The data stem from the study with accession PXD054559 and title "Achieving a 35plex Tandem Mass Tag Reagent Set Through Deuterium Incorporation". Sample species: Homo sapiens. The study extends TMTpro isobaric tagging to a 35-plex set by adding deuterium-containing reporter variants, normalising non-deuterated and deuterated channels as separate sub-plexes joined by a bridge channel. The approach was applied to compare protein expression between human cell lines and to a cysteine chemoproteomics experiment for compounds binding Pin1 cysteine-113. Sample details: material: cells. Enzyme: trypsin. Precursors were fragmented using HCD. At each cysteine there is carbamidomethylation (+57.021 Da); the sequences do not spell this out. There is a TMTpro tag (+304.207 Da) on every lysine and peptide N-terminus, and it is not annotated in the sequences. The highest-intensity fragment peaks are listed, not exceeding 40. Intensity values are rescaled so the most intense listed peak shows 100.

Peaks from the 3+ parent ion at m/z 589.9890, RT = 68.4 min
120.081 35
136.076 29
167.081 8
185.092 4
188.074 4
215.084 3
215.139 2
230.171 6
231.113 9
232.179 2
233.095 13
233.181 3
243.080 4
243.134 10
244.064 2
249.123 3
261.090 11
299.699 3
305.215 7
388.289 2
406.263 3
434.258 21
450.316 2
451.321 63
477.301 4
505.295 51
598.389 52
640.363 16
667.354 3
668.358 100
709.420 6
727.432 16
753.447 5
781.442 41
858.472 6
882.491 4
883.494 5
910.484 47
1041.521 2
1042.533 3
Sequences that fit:
1. EAYLEMEFK | secure
PTMs: only the fixed ones | Molecular formula: C69[13C]14H128N12[15N]4O23S | Calculated mass: 1766.9410 Da | Precursor mass error: +2.4 ppm | Protein: Zinc finger protein 638 (ZNF638, Q14966) | Location: 714-722 | Measured neutral mass: 1766.945 Da
Fragment ions: 120.081 = Imm-F, 136.076 = Imm-Y, 215.139 = int LE-CO, 233.095 = int EM-CO, 243.080 = int EM-H2O, 243.134 = int LE, 261.090 = int EM, 299.699 = y2++, 305.215 = cleaved tag, 406.263 = a1, 434.258 = b1, 451.321 = y1, 477.301 = a2, 505.295 = b2, 598.389 = y2, 640.363 = a3, 668.358 = b3, 709.420 = y3-H2O, 727.432 = y3, 753.447 = a4, 781.442 = b4, 858.472 = y4, 882.491 = a5, 910.484 = b5, 1041.521 = b6, 1042.533 = b6 isotope